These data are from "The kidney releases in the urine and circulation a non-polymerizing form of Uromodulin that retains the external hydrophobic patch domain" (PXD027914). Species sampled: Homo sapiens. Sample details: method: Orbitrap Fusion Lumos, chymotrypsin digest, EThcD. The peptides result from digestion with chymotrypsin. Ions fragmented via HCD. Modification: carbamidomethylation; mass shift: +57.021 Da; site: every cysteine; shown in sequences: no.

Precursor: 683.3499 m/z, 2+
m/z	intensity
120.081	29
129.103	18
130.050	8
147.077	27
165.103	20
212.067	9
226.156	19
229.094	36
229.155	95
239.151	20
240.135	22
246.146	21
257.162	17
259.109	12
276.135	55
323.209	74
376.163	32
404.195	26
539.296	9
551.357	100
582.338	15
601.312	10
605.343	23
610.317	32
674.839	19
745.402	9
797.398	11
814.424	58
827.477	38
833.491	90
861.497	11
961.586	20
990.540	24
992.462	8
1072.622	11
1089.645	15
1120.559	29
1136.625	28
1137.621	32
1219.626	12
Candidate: NNFYPREAKVQ [0.99]
Chemical formula: C61H92N18O18
Monoisotopic mass: 1364.6837 Da
Mass error: +1.1 ppm
Backbone bonds with an ion: 6 of 10
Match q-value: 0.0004
Order not fixed by the main ion series: P5-A8
Fragment ions:
120.081	29	imm F
129.103	18	none
130.050	8	y1-NH3
147.077	27	y1
165.103	20	none
212.067	9	b2-NH3
226.156	19	none
229.094	36	b2
229.155	95	none
239.151	20	none
240.135	22	none
246.146	21	y2
257.162	17	none
259.109	12	none
276.135	55	none
323.209	74	none
376.163	32	b3
404.195	26	none
539.296	9	none
551.357	100	none
582.338	15	int. PREAK
601.312	10	b10-H2O++
605.343	23	none
610.317	32	b10++
674.839	19	prec-NH3++
745.402	9	none
797.398	11	none
814.424	58	none
827.477	38	y7
833.491	90	none
861.497	11	none
961.586	20	none
990.540	24	y8
992.462	8	b8
1072.622	11	none
1089.645	15	none
1120.559	29	b9
1136.625	28	none
1137.621	32	none
1219.626	12	b10